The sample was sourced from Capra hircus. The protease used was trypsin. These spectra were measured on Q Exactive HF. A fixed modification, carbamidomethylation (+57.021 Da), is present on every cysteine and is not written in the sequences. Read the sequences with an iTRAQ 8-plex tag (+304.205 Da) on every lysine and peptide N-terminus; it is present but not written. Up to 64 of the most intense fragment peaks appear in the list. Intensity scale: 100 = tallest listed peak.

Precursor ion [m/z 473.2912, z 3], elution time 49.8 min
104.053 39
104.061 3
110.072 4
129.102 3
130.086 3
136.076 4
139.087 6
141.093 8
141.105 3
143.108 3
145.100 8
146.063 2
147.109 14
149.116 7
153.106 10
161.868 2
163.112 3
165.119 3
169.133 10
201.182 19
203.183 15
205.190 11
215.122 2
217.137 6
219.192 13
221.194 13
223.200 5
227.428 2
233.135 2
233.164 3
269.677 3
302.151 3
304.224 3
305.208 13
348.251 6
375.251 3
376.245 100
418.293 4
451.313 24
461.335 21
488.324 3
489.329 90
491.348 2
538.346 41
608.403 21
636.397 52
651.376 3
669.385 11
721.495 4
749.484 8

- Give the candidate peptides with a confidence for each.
  ALFLMSK, 0.99

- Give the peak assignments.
  376.25 b1, 489.33 b2, 636.40 b3, 538.35 y2, 104.05 M immonium, 451.31 y1, 608.40 a3, 461.34 a2, 305.21 tag ion, 669.39 y3, 749.48 b4, 348.25 a1, 651.38 y3-18, 269.68 y2(2+)

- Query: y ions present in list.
  y1, y2 and y3.

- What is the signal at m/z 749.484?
  m/z 749.484: b4, the first 4 residues (ALFL), charge 1+.

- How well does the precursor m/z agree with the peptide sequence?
  Compared with the calculated m/z (473.2947), the error amounts to -7.5 ppm.